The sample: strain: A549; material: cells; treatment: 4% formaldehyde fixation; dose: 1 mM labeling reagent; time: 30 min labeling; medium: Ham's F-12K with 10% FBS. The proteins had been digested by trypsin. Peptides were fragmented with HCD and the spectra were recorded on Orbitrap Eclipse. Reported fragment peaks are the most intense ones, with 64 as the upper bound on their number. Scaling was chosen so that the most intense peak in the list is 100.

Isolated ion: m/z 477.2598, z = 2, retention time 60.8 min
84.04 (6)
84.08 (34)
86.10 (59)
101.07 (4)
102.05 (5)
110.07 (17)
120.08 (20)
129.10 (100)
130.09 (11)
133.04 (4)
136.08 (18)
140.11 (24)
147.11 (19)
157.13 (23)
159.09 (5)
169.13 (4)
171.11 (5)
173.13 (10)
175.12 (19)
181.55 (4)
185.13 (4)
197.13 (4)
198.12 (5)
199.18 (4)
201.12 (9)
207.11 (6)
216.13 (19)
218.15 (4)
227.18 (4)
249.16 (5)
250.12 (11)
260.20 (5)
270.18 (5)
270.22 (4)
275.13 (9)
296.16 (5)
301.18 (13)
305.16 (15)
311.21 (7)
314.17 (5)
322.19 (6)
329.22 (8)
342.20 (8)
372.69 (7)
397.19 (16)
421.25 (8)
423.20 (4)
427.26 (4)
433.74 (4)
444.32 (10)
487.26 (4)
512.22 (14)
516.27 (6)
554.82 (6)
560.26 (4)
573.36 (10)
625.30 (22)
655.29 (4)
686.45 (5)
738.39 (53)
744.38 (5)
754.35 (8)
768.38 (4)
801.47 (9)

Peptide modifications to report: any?
None to report.

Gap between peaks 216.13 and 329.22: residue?
The difference is 113.09, which corresponds to leucine or isoleucine (L/I), residue mass 113.08.

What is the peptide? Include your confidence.
  SKLLDFCK (0.99)

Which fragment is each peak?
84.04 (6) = unassigned
84.08 (34) = immonium K-NH3
86.10 (59) = immonium L/I
101.07 (4) = unassigned
102.05 (5) = unassigned
110.07 (17) = unassigned
120.08 (20) = immonium F
129.10 (100) = y1-H2O
130.09 (11) = y1-NH3
133.04 (4) = unassigned
136.08 (18) = unassigned
140.11 (24) = unassigned
147.11 (19) = y1
157.13 (23) = unassigned
159.09 (5) = unassigned
169.13 (4) = unassigned
171.11 (5) = unassigned
173.13 (10) = unassigned
175.12 (19) = unassigned
181.55 (4) = unassigned
185.13 (4) = unassigned
197.13 (4) = unassigned
198.12 (5) = b2-H2O
199.18 (4) = unassigned
201.12 (9) = unassigned
207.11 (6) = unassigned
216.13 (19) = b2
218.15 (4) = unassigned
227.18 (4) = unassigned
249.16 (5) = unassigned
250.12 (11) = y2
260.20 (5) = unassigned
270.18 (5) = unassigned
270.22 (4) = unassigned
275.13 (9) = unassigned
296.16 (5) = unassigned
301.18 (13) = unassigned
305.16 (15) = unassigned
311.21 (7) = b3-H2O
314.17 (5) = unassigned
322.19 (6) = unassigned
329.22 (8) = b3
342.20 (8) = LLD internal
372.69 (7) = unassigned
397.19 (16) = y3
421.25 (8) = unassigned
423.20 (4) = unassigned
427.26 (4) = unassigned
433.74 (4) = y7++
444.32 (10) = unassigned
487.26 (4) = unassigned
512.22 (14) = y4
516.27 (6) = unassigned
554.82 (6) = unassigned
560.26 (4) = unassigned
573.36 (10) = unassigned
625.30 (22) = y5
655.29 (4) = unassigned
686.45 (5) = unassigned
738.39 (53) = y6
744.38 (5) = unassigned
754.35 (8) = unassigned
768.38 (4) = unassigned
801.47 (9) = unassigned

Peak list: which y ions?
y1, y2, y3, y4, y5, y6 and y7.

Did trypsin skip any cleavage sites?
Cleavage was missed after K2, for a total of 1.

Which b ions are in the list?
b2 and b3.

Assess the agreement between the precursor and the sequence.
The error is -0.1 ppm, given a calculated m/z of 477.2599.